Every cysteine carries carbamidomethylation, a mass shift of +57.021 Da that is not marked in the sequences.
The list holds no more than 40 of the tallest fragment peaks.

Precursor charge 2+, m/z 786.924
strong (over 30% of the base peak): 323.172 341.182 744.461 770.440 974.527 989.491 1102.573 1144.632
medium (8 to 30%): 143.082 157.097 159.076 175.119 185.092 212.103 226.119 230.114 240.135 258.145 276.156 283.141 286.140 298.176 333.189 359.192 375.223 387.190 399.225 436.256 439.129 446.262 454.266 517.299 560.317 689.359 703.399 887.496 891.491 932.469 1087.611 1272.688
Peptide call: AASAQGISVVEQVTGR [0.99]
Calculated monoisotopic mass: 1571.8267 Da
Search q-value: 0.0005
Neutral mass: 1571.833 Da
Peptide ends: one end was not made by the enzyme
Order not fixed by the main ion series: Q12-V13, T14-G15
Marked peaks:
- 143.082: b2
- 175.119: y1
- 212.103: b3-H2O
- 230.114: b3
- 240.135: int GIS-H2O
- 258.145: int GIS
- 283.141: b4-H2O
- 333.189: y3
- 560.317: y5
- 689.359: y6
- 887.496: y8
- 974.527: y9
- 1087.611: y10
- 1144.632: y11
- 1272.688: y12

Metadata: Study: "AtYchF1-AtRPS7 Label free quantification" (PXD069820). Sample origin: Arabidopsis thaliana. The sample: material: whole seedlings; time: 11 days old. Peptides were produced with trypsin as the protease. Acquisition details: instrument Orbitrap Fusion Lumos, fragmentation HCD.